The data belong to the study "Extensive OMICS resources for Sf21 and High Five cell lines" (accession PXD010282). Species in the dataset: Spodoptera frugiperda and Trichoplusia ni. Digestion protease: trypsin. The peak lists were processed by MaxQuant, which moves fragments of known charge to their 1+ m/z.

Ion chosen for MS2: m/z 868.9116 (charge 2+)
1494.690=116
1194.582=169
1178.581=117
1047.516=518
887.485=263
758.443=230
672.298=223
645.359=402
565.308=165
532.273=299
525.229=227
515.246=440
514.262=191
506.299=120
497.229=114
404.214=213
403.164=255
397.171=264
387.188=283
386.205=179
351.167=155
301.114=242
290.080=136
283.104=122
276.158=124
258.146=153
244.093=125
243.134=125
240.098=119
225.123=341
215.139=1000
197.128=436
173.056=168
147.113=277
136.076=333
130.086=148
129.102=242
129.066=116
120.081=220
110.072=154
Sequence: EIGDQFC(+57.02)ELLQQEK
How sure: secure
Modified residues: carbamidomethylation on C7 | Elemental formula: C74H117N19O27S | Calculated monoisotopic mass: 1735.8087 Da | Error: -0.0 ppm | Share of listed intensity explained: 80% | Bonds covered: 10 of 13 | Observed mass: 1735.809 Da
Identified fragments:
y1: 147.113
y2: 276.158
y3: 404.214
y4: 532.273
y5: 645.359
y6: 758.443
y7: 887.485
y8: 1047.516
y9: 1194.582
y12: 1494.690
b2: 243.134
y1-18: 129.102
y1-17: 130.086
y2-18: 258.146
y3-18: 386.205
y3-17: 387.188
y4-18: 514.262
y4-17: 515.246
b2-18: 225.123
b4-18: 397.171
b5-18: 525.229
b6-18: 672.298
a2: 215.139
GD internal: 173.056
DQ internal: 244.093
C(+57.02)E internal: 290.080
GDQ internal: 301.114
C(+57.02)EL internal: 403.164
immonium F: 120.081